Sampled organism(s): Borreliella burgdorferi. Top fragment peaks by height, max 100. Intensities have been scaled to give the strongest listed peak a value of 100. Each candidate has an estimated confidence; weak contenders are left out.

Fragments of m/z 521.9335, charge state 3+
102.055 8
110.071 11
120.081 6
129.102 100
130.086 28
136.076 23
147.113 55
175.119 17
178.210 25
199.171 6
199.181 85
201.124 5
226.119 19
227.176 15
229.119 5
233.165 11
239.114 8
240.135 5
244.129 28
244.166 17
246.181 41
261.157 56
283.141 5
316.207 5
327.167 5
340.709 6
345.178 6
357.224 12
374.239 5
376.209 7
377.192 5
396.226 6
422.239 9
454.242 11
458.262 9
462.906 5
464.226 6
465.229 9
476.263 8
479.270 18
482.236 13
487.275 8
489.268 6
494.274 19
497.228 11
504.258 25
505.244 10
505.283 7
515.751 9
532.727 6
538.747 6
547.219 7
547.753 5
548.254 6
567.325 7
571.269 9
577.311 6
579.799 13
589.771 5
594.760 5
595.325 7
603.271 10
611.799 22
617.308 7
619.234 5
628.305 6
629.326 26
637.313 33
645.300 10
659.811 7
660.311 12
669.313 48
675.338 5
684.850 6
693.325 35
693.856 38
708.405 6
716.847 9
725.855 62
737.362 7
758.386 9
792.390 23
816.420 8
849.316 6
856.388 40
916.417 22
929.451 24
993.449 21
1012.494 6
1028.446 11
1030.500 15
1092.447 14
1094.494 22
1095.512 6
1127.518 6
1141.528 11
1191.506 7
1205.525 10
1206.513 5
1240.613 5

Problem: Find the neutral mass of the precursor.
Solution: That works out to 1562.779 Da: (m/z − 1.00728) × 3.

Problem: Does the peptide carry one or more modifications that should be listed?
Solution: Yes, namely oxidation on M9.

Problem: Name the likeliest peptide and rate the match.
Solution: ILDKTHYGM(+15.99)NEVK
Conf.: 0.99
Competing matches: n/a

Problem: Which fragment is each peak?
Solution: y1 = 147.113, y2 = 246.181, y4 = 489.268, y6 = 693.325, y7 = 856.388, y8 = 993.449, y8(2+) = 497.228, y9 = 1094.494, y9(2+) = 547.753, y10(2+) = 611.799, y11(2+) = 669.313, y12(2+) = 725.855, b2 = 227.176, b6 = 708.405, b11(2+) = 659.811, y1-H2O = 129.102, y1-NH3 = 130.086, y6-CH4SO = 629.326, y7-CH4SO = 792.390, y8-CH4SO = 929.451, y8-CH4SO(2+) = 465.229, y9-CH4SO = 1030.500, y9-CH4SO(2+) = 515.751, y9-H2O(2+) = 538.747, y10-CH4SO(2+) = 579.799, y11-CH4SO(2+) = 637.313, y11-H2O(2+) = 660.311, y12-CH4SO(2+) = 693.856, y12-H2O(2+) = 716.847, a2 = 199.181, int DKT-H2O = 327.167, int DKT = 345.178, int LDKT = 458.262, int DKTH = 482.236, imm(E) = 102.055, imm(H) = 110.071, imm(Y) = 136.076, y9(2+) M+1 = 548.254, y9 M+1 = 1095.512

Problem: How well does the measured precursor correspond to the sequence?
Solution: m/z (calc) = 521.9327; error = +1.5 ppm.

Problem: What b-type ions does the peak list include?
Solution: b2, b6 and b11.

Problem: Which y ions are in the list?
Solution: y1, y2, y4, y6, y7, y8, y9, y10, y11 and y12.